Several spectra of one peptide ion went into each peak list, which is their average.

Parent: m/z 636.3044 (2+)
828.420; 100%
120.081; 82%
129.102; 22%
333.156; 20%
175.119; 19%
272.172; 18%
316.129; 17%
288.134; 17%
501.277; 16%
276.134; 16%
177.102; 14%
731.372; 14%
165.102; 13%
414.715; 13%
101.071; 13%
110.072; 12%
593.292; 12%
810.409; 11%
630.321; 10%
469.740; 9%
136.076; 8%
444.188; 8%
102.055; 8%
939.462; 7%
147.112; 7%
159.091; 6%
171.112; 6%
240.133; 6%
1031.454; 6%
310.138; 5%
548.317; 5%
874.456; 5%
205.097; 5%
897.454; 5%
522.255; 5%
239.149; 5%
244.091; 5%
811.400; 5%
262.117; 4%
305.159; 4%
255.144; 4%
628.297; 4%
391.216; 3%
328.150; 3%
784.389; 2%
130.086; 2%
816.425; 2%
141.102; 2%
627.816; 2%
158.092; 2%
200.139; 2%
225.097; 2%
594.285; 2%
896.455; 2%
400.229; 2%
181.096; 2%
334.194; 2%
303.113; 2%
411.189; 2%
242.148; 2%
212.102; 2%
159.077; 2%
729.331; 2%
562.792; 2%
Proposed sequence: E(pyro)GFQPTETQPR
Confidence: 0.99
PTMs: cyclisation to pyroglutamate on E1
Intensity explained: 71%
Backbone bonds with an ion: 8 of 10
Source protein: 6-phosphogluconolactonase (pgl, P52697)
Location: 268-278
Stretches of unproven order: E1-F3
Marked peaks:
175.119  y(1)
272.172  y(2)
400.229  y(3)
501.277  y(4)
630.321  y(5)
731.372  y(6)
828.420  y(7)
414.715  y(7)++
316.129  b(3)
444.188  b(4)
158.092  y(1)-NH3
255.144  y(2)-NH3
810.409  y(7)-H2O
811.400  y(7)-NH3
939.462  y(8)-NH3
469.740  y(8)-H2O++
288.134  a(3)
177.102  internal GF-CO
205.097  internal GF
276.134  internal FQ
310.138  internal PTE-H2O
328.150  internal PTE
333.156  internal GFQ
101.071  imm Q
102.055  imm E
120.081  imm F

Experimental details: Organism of origin: Escherichia coli. Fragmented by HCD.